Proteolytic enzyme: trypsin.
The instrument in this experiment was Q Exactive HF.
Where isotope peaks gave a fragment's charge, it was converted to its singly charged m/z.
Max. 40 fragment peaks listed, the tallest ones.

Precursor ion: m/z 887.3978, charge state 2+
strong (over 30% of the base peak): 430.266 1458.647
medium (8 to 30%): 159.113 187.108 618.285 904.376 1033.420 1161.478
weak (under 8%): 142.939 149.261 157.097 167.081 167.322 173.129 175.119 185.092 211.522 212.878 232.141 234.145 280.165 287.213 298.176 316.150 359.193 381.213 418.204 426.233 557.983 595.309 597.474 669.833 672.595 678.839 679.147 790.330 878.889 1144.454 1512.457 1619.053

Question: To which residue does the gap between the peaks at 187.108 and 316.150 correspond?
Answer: The residue mass of glutamate (E) is 129.043, which matches the gap of 129.042.

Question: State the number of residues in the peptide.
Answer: Number of residues: 17.

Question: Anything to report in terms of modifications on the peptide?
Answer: No, none.

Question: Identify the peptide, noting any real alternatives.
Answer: SVEPSIQENGDEAGEGR (confidence 0.99)

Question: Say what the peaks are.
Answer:
1458.65	y(14)
1033.42	y(10)
1161.48	y(11)
159.11	a(2)
904.38	y(9)
187.11	b(2)
618.29	y(6)
1144.45	y(11)-NH3
790.33	y(8)
232.14	y(2)
418.20	y(4)
316.15	b(3)
595.31	b(6)-H2O
298.18	PSI internal
878.89	prec-NH3²⁺
426.23	PSIQ internal
167.08	PS-H2O internal
280.17	PSI-H2O internal
175.12	y(1)
185.09	PS internal
157.10	PS-CO internal